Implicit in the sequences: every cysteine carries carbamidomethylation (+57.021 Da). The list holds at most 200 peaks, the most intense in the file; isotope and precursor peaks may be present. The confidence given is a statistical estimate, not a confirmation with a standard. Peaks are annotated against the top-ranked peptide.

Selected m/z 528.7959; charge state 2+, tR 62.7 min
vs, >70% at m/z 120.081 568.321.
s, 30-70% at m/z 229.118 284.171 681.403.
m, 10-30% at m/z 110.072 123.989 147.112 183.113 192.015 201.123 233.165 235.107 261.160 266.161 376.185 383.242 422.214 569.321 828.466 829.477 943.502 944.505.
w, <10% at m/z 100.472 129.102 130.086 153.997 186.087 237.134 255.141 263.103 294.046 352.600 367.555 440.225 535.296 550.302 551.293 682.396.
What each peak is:
y1+	147.112
y2+	284.171
y3+	383.242
y5+	568.321
y6+	681.403
y7+	828.466
y8+	943.502
b2+	229.118
b3+	376.185
y1-H2O+	129.102
y1-NH3+	130.086
y2-H2O+	266.161
y5-NH3+	551.293
a2+	201.123
int GQ	186.087
int FI-CO	233.165
int DF-CO	235.107
int VH	237.134
int FI	261.160
int DF	263.103
int GQVH	422.214
imm H	110.072
imm F	120.081
y5+ isotope	569.321
y7+ isotope	829.477
y8+ isotope	944.505
Leading candidate: IDFIGQVHK, confident
Modifications: none | Molecular formula: C49H77N13O13 | Theoretical neutral mass: 1055.5764 Da | Bond coverage: 7 of 8 | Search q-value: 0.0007 | Precursor neutral mass: 1055.577 Da | Cleavage: one end was not made by the enzyme

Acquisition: Species listed for the study: Mus musculus and Rattus norvegicus. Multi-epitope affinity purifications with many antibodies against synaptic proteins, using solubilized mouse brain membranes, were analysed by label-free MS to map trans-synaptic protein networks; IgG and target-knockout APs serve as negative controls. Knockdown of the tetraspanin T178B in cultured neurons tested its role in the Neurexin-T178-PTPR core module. The sample: genotype: T178B knockdown (shRNA); treatment: affinity purification with anti-PTPRS; method: Q Exactive HF-X, HCD top25. The protease here was trypsin.